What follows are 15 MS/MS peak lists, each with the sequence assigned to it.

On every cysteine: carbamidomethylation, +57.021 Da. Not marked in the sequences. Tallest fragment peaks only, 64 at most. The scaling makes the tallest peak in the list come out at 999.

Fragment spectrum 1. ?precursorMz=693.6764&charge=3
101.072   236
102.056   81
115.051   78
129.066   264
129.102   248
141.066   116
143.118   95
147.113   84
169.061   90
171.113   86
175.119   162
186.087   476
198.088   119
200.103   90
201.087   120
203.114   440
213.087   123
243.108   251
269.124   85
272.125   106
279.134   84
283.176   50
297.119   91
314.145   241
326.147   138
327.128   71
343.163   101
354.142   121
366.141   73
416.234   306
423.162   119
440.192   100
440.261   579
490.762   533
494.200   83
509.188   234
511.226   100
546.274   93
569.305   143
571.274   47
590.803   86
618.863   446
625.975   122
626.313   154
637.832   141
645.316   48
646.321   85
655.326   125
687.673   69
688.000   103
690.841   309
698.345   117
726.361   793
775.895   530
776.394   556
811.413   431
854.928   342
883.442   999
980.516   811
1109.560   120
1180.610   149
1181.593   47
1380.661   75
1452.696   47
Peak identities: 175.119 is y1 +R; 440.261 is y4 +PPA; 569.305 is y5 +E; 698.345 is y6 +E; 980.516 is y9 +PGK; 490.762 is y9^2; 1109.560 is y10 +E; 590.803 is y11^2 +A; 655.326 is y12^2 +E; 690.841 is y13^2 +A; 726.361 is y14^2 +A; 775.895 is y15^2 +V; 811.413 is y16^2 +A; 854.928 is y17^2 +S; 883.442 is y18^2 +G; 129.066 is b2 +AG; 186.087 is b3 +G; 314.145 is b4 +Q; 546.274 is y10-H2O^2; 646.321 is y12-H2O^2; 297.119 is b4-NH3; 354.142 is b5-NH3; 440.192 is b6-H2O; 511.226 is b7-H2O; 101.072 is a2; 687.673 is p-H2O^3; 688.000 is p-NH3^3; 115.051 is int. GG; 143.118 is int. AV-CO; 171.113 is int. AV; 201.087 is int. AE; 243.108 is int. GGQ; 272.125 is int. AAE; 283.176 is int. PGK; 343.163 is int. AAEA; 102.056 is E immonium; 776.394 is y15^2 M+1
Leading candidate: AGGQGSAVAAEAEPGKEEPPAR (near certain)

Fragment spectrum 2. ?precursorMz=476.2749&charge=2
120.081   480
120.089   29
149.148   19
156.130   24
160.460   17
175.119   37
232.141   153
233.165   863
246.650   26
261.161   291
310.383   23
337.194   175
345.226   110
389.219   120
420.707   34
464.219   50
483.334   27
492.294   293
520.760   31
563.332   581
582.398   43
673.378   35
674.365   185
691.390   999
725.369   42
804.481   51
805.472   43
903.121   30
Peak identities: 175.119 is y1 +R; 232.141 is y2 +G; 345.226 is y3 +L; 492.294 is y4 +F; 246.650 is y4^2; 563.332 is y5 +A; 691.390 is y6 +Q; 804.481 is y7 +L; 261.161 is b2 +FL; 389.219 is b3 +Q; 674.365 is y6-NH3; 233.165 is a2; 120.081 is F immonium
Leading candidate: FLQAFLGR (near certain)

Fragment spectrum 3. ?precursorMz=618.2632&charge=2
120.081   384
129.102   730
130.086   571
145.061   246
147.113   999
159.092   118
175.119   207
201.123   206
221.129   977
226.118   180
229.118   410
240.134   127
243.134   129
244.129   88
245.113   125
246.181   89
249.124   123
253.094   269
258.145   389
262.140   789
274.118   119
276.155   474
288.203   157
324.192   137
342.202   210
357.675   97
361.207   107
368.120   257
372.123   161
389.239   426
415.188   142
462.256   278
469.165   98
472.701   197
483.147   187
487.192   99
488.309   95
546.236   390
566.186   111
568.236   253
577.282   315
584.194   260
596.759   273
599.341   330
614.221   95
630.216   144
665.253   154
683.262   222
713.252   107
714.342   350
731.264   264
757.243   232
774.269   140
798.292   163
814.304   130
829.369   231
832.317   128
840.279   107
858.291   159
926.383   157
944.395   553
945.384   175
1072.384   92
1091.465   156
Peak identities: 147.113 is y1 +K; 262.140 is y2 +D; 361.207 is y3 +V; 462.256 is y4 +T; 577.282 is y5 +D; 714.342 is y6 +H; 357.675 is y6^2; 829.369 is y7 +D; 415.188 is y7^2; 944.395 is y8 +D; 472.701 is y8^2; 1091.465 is y9 +F; 546.236 is y9^2; 145.061 is b1 +(carb)-T; 774.269 is b6; 129.102 is y1-H2O; 130.086 is y1-NH3; 244.129 is y2-H2O; 245.113 is y2-NH3; 926.383 is y8-H2O; 274.118 is b2-H2O; 201.123 is int. TV; 253.094 is int. DH; 368.120 is int. DDH; 469.165 is int. DHDT; 483.147 is int. DDHD; 120.081 is F immonium
Leading candidate: (carb)-TFDDHDTVDK (near certain)

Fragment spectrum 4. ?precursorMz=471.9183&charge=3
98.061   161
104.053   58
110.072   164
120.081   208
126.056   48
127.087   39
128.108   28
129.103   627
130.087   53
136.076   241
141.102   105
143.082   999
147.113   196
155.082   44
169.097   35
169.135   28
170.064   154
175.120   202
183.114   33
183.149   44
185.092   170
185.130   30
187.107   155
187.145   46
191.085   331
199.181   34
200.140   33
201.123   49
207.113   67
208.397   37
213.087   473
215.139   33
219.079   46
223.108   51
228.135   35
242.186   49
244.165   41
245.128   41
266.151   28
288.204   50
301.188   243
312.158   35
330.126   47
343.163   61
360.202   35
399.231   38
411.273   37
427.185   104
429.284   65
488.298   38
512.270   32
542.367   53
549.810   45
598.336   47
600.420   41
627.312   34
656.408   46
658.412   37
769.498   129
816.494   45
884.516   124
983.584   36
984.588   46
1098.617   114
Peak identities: 147.113 is y1 +K; 244.165 is y2 +P; 301.188 is y3 +G; 429.284 is y4 +K; 542.367 is y5 +L; 656.408 is y6 +N; 769.498 is y7 +L; 884.516 is y8 +D; 983.584 is y9 +V; 1098.617 is y10 +D; 549.810 is y10^2; 598.336 is y11^2 +P; 399.231 is y11^3; 219.079 is b2 +SM; 129.103 is y1-H2O; 130.087 is y1-NH3; 411.273 is y4-H2O; 191.085 is a2; 330.126 is int. DVD; 343.163 is int. DLN; 427.185 is int. PDVD; 104.053 is M immonium
Leading candidate: SMPDVDLNLKGPK (near certain)

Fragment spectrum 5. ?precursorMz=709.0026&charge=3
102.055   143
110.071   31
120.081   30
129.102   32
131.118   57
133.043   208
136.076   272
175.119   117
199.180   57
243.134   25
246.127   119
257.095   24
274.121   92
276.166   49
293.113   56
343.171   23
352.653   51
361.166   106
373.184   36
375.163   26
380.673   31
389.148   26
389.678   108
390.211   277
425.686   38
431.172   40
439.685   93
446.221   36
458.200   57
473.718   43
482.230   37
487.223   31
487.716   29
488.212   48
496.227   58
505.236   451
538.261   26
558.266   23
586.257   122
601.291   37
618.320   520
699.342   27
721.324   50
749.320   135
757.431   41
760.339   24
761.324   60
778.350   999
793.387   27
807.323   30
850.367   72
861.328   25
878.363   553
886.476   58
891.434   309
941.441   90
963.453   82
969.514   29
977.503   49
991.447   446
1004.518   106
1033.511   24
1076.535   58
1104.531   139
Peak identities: 175.119 is y1 +R; 276.166 is y2 +T; 390.211 is y3 +N; 505.236 is y4 +D; 618.320 is y5 +L; 778.350 is y6 +C; 389.678 is y6^2; 891.434 is y7 +L; 446.221 is y7^2; 1004.518 is y8 +L; 941.441 is y15^2; 373.184 is y3-NH3; 487.223 is y4-H2O; 488.212 is y4-NH3; 601.291 is y5-NH3; 760.339 is y6-H2O; 761.324 is y6-NH3; 380.673 is y6-H2O^2; 487.716 is b8-H2O^2; 243.134 is int. EL; 246.127 is int. LC-CO; 274.121 is int. LC; 293.113 is int. YE; 343.171 is int. ADR; 389.148 is int. CLD; 458.200 is int. ADRD; 102.055 is E immonium; 133.043 is C(cam) immonium; 136.076 is Y immonium
Leading candidate: N(deam)KADRDQYELLCLDNTR (very likely); else NKADRDQYELLCLDNTR selected as M+1 (long shot)

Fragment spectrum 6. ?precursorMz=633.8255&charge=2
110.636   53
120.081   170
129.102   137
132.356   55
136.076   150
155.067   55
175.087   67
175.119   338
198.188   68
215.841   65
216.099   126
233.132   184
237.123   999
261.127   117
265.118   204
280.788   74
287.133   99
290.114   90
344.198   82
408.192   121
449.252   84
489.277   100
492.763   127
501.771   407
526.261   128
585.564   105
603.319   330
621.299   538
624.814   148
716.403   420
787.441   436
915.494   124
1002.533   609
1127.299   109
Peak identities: 175.119 is y1 +R; 489.277 is y4 +DAK; 603.319 is y5 +N; 716.403 is y6 +L; 787.441 is y7 +A; 915.494 is y8 +Q; 1002.533 is y9 +S; 501.771 is y9^2; 265.118 is b2 +TY; 449.252 is y8-H2O^2; 492.763 is y9-H2O^2; 237.123 is a2; 624.814 is p-H2O^2; 216.099 is int. SQ; 287.133 is int. SQA; 136.076 is Y immonium
Leading candidate: TYSQALNDAKR (near certain)

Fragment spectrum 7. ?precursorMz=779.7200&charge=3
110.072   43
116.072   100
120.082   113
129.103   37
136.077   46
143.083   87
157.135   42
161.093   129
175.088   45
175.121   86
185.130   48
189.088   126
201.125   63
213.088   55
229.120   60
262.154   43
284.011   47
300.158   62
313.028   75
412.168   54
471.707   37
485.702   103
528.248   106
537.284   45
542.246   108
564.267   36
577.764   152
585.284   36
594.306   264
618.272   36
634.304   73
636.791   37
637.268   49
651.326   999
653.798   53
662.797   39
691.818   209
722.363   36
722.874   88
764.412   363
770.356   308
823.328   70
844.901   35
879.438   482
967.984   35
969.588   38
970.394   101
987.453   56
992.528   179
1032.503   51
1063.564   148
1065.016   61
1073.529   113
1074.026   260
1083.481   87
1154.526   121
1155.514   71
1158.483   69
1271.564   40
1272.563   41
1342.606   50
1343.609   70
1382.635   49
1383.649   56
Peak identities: 175.121 is y1 +R; 537.284 is y4 +TNF; 594.306 is y5 +G; 651.326 is y6 +G; 764.412 is y7 +L; 879.438 is y8 +D; 992.528 is y9 +L; 1063.564 is y10 +A; 634.304 is y6-NH3; 157.135 is int. LA-CO; 185.130 is int. LA; 201.125 is int. LD-CO; 213.088 is int. PD; 229.120 is int. LD; 300.158 is int. ALD; 120.082 is F immonium
Leading candidate: (ac)-ATPDGTEKGDFLALDLGGTNFR (very likely)

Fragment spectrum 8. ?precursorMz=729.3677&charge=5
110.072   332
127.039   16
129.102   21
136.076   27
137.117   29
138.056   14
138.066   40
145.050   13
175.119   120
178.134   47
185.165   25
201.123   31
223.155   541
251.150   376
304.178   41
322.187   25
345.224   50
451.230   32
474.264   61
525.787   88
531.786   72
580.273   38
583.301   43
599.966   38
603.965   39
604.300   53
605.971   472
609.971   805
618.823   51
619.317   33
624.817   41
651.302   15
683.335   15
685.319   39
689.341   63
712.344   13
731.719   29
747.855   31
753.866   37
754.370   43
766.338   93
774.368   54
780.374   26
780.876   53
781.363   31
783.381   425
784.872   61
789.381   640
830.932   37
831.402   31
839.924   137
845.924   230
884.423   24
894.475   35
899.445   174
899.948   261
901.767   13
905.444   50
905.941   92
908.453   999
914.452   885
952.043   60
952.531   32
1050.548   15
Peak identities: 175.119 is y1 +R; 345.224 is y3 +VA; 474.264 is y4 +E; 894.475 is y7 +KYE; 525.787 is y8^2 +R; 583.301 is y9^2 +D; 618.823 is y10^2 +A; 683.335 is y11^2 +E; 747.855 is y12^2 +E; 783.381 is y13^2 +A; 839.924 is y14^2 +I; 908.453 is y15^2 +H; 605.971 is y15^3; 774.368 is y13-H2O^2; 831.402 is y14-NH3^2; 899.445 is y15-H2O^2; 899.948 is y15-NH3^2; 223.155 is int. HI-CO; 251.150 is int. HI; 322.187 is int. HIA; 451.230 is int. HIAE; 110.072 is H immonium; 136.076 is Y immonium
Leading candidate: EEKMELQEIQLKEAKHIAEEADRKYEEVAR (very likely)

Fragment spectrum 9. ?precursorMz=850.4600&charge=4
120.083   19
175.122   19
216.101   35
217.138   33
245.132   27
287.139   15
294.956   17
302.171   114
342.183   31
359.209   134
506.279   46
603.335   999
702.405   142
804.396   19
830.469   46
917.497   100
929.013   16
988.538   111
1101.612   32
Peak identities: 175.122 is y1 +R; 359.209 is y3 +PS; 506.279 is y4 +F; 603.335 is y5 +P; 302.171 is y5^2; 702.405 is y6 +V; 830.469 is y7 +Q; 917.497 is y8 +S; 988.538 is y9 +A; 1101.612 is y10 +L; 342.183 is y3-NH3; 216.101 is int. SQ; 217.138 is int. PF-CO; 245.132 is int. PF; 287.139 is int. ASQ; 120.083 is F immonium
Leading candidate: (ac)-IAPGLFGTPLLTSLPEKVCNFLASQVPFPSR (very likely)

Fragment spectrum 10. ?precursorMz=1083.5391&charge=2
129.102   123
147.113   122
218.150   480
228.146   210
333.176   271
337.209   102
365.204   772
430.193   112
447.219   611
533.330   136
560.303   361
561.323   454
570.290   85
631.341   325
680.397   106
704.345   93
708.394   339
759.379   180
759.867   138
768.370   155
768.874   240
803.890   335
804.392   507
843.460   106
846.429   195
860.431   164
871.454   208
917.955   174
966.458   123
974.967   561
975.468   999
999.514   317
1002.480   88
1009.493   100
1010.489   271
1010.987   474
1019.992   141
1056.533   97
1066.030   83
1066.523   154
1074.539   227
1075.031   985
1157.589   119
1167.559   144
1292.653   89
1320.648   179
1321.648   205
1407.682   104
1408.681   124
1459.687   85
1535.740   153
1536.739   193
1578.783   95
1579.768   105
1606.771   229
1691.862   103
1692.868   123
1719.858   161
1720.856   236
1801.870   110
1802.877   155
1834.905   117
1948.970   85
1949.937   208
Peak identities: 147.113 is y1 +K; 218.150 is y2 +A; 333.176 is y3 +D; 447.219 is y4 +N; 560.303 is y5 +L; 631.341 is y6 +A; 846.429 is y8 +SQ; 1009.493 is y9 +Y; 1167.559 is y11 +GT; 1801.870 is y16; 228.146 is b2 +RA; 365.204 is b3 +H; 561.323 is b5 +PV; 708.394 is b6 +F; 871.454 is b7 +Y; 999.514 is b8 +Q; 1056.533 is b9 +G; 1157.589 is b10 +T; 1320.648 is b11 +Y; 1407.682 is b12 +S; 704.345 is b12^2; 1535.740 is b13 +Q; 768.370 is b13^2; 1606.771 is b14 +A; 803.890 is b14^2; 1719.858 is b15 +L; 860.431 is b15^2; 974.967 is b17^2 +ND; 1010.489 is b18^2 +A; 129.102 is y1-H2O; 430.193 is y4-NH3; 570.290 is b10-H2O^2; 966.458 is b17-NH3^2; 337.209 is a3; 533.330 is a5; 680.397 is a6; 843.460 is a7; 1292.653 is a11; 1578.783 is a14; 1691.862 is a15; 1074.539 is p-H2O^2; 1075.031 is p-NH3^2; 768.874 is b13^2 M+1; 804.392 is b14^2 M+1; 975.468 is b17^2 M+1; 1010.987 is b18^2 M+1; 1321.648 is b11 M+1; 1408.681 is b12 M+1; 1536.739 is b13 M+1; 1692.868 is a15 M+1; 1720.856 is b15 M+1; 1802.877 is y16 M+1
Leading candidate: RAHPVFYQGTYSQALNDAK (near certain)

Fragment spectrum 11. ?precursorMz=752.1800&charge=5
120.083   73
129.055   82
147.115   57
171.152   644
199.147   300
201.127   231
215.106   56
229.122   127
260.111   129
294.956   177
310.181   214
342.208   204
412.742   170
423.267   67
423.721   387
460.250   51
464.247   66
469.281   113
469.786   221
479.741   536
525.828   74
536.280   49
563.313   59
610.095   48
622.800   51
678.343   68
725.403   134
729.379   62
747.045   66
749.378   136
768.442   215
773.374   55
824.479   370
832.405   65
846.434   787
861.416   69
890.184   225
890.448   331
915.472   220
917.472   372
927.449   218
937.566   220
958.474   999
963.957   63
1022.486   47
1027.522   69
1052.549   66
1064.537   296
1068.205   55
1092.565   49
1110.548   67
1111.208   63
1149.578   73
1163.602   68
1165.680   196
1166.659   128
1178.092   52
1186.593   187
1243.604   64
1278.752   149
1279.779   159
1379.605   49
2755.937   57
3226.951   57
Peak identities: 147.115 is y1 +K; 464.247 is y4 +TSE; 563.313 is y5 +V; 678.343 is y6 +D; 749.378 is y7 +A; 846.434 is y8 +P; 423.721 is y8^2; 917.472 is y9 +A; 1064.537 is y10 +F; 1163.602 is y11 +V; 861.416 is y16^2; 342.208 is int. LLD; 120.083 is F immonium
Leading candidate: QGASAVLLDLPNSGGEAQAKKLGNNCVFAPADVTSEK (very likely)

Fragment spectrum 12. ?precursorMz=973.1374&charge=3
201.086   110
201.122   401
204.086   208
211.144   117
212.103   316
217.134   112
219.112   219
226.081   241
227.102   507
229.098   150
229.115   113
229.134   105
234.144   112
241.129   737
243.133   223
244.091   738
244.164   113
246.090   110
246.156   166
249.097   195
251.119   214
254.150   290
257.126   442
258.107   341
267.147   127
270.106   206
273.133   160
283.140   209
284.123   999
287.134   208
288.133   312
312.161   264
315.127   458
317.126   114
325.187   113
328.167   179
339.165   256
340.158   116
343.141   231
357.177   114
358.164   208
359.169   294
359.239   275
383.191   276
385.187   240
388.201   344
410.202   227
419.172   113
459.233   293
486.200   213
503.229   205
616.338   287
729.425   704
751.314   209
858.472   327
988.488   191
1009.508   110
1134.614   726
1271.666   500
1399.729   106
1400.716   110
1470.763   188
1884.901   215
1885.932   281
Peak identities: 246.156 is y2 +AR; 359.239 is y3 +I; 616.338 is y6 +GAE; 729.425 is y7 +L; 858.472 is y8 +E; 1134.614 is y10 +YL; 1271.666 is y11 +H; 1399.729 is y12 +Q; 1470.763 is y13 +A; 1884.901 is y17; 317.126 is b4; 244.091 is int. GAD; 246.090 is int. GGM; 258.107 is int. ADA; 284.123 is int. PEG; 315.127 is int. GADA; 357.177 is int. LGAD; 486.200 is int. PEGMA
Leading candidate: AGGMFALGADAAPEGMAQHYLELGAEIAR (very likely)

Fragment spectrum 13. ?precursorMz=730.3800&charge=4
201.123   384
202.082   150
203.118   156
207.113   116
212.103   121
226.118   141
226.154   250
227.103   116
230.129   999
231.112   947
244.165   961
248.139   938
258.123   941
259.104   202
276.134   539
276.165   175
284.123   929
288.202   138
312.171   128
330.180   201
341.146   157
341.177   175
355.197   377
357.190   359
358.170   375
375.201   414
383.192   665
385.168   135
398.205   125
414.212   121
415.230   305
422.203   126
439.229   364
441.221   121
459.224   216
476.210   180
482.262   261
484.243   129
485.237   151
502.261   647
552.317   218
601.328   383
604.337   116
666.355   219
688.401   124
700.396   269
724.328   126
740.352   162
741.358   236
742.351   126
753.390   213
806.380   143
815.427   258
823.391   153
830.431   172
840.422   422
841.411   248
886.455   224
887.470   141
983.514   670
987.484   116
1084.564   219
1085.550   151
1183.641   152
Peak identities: 244.165 is y2 +PK; 415.230 is y4 +GN; 502.261 is y5 +S; 601.328 is y6 +V; 700.396 is y7 +V; 815.427 is y8 +D; 886.455 is y9 +A; 983.514 is y10 +P; 1084.564 is y11 +T; 1183.641 is y12 +V; 740.352 is b20^3; 226.154 is y2-H2O; 341.177 is y3-NH3; 398.205 is y4-NH3; 484.243 is y5-H2O; 485.237 is y5-NH3; 741.358 is b7-H2O; 742.351 is b7-NH3; 259.104 is int. SGN; 284.123 is int. PAD; 358.170 is int. VSGN; 375.201 is int. QFV; 383.192 is int. PADV; 385.168 is int. TPAD; 482.262 is int. PADVV
Leading candidate: GLM(ox)LQEADKLGCKQFVTPADVVSGNPK (very likely)
Likely also present: LSTEHSSVSEYHPADGYAFSSNIYTR [z=4] - 201.123 is b2; 276.165 is y2; 439.229 is y3; 552.317 is y4; 666.355 is y5; 753.390 is y6; 840.422 is y7; 987.484 is y8

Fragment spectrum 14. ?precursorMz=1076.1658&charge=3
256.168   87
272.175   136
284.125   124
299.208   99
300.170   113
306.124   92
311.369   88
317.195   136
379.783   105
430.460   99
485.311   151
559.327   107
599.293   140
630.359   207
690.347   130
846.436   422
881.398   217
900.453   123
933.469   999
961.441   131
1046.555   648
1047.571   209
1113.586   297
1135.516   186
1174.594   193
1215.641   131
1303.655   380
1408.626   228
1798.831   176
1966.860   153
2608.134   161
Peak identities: 317.195 is y3 +AAR; 559.327 is y5 +LE; 630.359 is y6 +A; 846.436 is y8 +SE; 933.469 is y9 +S; 1046.555 is y10 +L; 1303.655 is y12 +EQ; 300.170 is y3-NH3
Leading candidate: KVDEFPLCGHM(ox)VSDEYEQLSSEALEAAR (very likely)

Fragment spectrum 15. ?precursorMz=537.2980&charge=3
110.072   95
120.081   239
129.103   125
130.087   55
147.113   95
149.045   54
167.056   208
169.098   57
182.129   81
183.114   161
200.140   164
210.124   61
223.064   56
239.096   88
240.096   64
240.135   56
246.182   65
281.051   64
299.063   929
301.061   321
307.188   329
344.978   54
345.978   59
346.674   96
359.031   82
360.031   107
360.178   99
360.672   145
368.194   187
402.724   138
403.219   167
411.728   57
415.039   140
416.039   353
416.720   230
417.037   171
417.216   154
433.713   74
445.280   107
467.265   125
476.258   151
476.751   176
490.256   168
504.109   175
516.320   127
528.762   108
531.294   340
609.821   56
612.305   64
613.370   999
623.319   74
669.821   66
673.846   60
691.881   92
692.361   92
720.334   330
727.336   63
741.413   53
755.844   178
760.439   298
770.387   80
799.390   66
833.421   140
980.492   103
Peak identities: 147.113 is y1 +K; 246.182 is y2 +V; 445.280 is y4 +AQ; 516.320 is y5 +A; 613.370 is y6 +P; 307.188 is y6^2; 760.439 is y7 +F; 691.881 is y12^2; 741.413 is y13^2 +V; 129.103 is y1-H2O; 130.087 is y1-NH3; 210.124 is b2-H2O; 720.334 is b6-NH3; 360.178 is b6-H2O^2; 360.672 is b6-NH3^2; 833.421 is b7-NH3; 416.720 is b7-H2O^2; 417.216 is b7-NH3^2; 980.492 is b8-NH3; 490.256 is b8-H2O^2; 609.821 is b11-H2O^2; 673.846 is b12-H2O^2; 200.140 is a2; 531.294 is p-H2O^3; 169.098 is int. PA; 240.135 is int. PAA; 368.194 is int. PAAQ; 467.265 is int. PAAQV; 110.072 is H immonium; 120.081 is F immonium
Leading candidate: QVDKEHLFPAAQVK (near certain)

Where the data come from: This one is from Homo sapiens. Spectra were acquired by HCD fragmentation.